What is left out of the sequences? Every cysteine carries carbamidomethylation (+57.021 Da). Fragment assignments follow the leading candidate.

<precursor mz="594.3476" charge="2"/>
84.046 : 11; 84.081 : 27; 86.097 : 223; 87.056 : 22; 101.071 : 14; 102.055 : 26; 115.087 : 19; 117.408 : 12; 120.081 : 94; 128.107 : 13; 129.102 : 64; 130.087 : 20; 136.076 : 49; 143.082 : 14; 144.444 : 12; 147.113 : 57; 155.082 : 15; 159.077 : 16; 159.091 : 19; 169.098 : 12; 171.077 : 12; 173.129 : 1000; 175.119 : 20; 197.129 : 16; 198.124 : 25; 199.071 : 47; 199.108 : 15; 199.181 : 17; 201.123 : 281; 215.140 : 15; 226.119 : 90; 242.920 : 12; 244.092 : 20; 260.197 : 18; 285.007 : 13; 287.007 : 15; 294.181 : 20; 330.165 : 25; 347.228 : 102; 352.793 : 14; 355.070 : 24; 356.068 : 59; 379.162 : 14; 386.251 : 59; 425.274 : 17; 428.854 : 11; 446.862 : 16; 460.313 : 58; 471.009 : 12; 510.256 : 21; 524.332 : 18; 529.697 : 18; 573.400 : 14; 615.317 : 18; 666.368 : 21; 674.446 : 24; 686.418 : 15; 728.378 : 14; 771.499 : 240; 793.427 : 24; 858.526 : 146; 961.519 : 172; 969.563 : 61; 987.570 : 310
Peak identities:
m/z 84.05: immonium E-H2O
m/z 84.08: immonium K-NH3
m/z 86.10: immonium L/I
m/z 102.06: immonium E
m/z 129.10: y1-H2O
m/z 130.09: y1-NH3
m/z 147.11: y1
m/z 173.13: a2
m/z 197.13: internal-TL-H2O
m/z 199.11: internal-PT
m/z 201.12: b2
m/z 215.14: internal-TL
m/z 260.20: y2
m/z 330.17: b3
m/z 347.23: y3
m/z 386.25: y7 2+
m/z 425.27: internal-PTLL
m/z 460.31: y4
m/z 573.40: y5
m/z 674.45: y6
m/z 728.38: b7
m/z 771.50: y7
m/z 858.53: y8
m/z 969.56: y9-H2O
m/z 987.57: y9
Sequences that fit:
1. SIESPTLLSLK 0.99
PTMs: none
Molecular formula: C53H94N12O18
Precursor error: -0.2 ppm
Bonds covered: 9 of 10
Measured neutral mass: 1186.681 Da

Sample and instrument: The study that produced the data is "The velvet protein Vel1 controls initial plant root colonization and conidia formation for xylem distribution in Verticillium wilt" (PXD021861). Derived from Verticillium dahliae JR2. The sample was digested using trypsin. Run on Q Exactive HF. The software merged each recognised isotope cluster into one peak at charge 1.